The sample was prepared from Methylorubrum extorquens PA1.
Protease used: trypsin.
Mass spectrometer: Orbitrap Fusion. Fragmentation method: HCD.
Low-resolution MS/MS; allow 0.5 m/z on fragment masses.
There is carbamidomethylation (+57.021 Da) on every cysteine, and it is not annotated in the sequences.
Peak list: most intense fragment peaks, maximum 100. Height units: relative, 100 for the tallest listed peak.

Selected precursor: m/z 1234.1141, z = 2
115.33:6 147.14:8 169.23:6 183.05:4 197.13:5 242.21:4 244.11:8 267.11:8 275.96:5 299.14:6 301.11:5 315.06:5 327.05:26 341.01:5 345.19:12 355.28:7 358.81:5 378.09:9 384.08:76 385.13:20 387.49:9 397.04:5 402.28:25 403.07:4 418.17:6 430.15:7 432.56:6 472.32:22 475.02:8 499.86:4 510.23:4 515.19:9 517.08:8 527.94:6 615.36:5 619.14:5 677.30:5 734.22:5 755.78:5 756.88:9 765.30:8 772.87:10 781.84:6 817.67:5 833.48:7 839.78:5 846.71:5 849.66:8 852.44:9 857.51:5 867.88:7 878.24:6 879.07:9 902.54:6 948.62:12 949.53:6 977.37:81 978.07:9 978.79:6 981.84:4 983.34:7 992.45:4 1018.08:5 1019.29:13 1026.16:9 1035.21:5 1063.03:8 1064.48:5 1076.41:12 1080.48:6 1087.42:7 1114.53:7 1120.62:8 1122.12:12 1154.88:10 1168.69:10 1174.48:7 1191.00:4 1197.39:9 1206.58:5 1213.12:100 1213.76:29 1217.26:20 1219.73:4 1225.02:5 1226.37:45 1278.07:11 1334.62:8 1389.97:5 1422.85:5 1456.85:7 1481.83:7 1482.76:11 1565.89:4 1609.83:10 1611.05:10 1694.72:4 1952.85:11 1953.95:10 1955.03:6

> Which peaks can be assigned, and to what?
147.14 = y(1); 517.08 = y(5); 677.30 = y(6); 948.62 = y(9); 1120.62 = y(11); 1219.73 = y(12); 1334.62 = y(13); 1481.83 = y(14); 1609.83 = y(15); 879.07 = y(16)^2; 1952.85 = y(18); 977.37 = y(18)^2; 244.11 = b(2); 345.19 = b(3); 402.28 = b(4); 515.19 = b(5); 852.44 = b(16)^2; 242.21 = y(2)-H2O; 327.05 = b(3)-H2O; 384.08 = b(4)-H2O; 385.13 = b(4)-H2O 13C; 949.53 = y(9) 13C; 1953.95 = y(18) 13C

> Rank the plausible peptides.
[Carbamyl]-AETGIPVFKFDVGDLASCEAGIK - 90%

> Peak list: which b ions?
b2, b3, b4, b5 and b16.

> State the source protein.
Acetoacetyl-CoA reductase (phaB, Q9API9), residues 47 to 69; it is shared, with other genes numbering 1.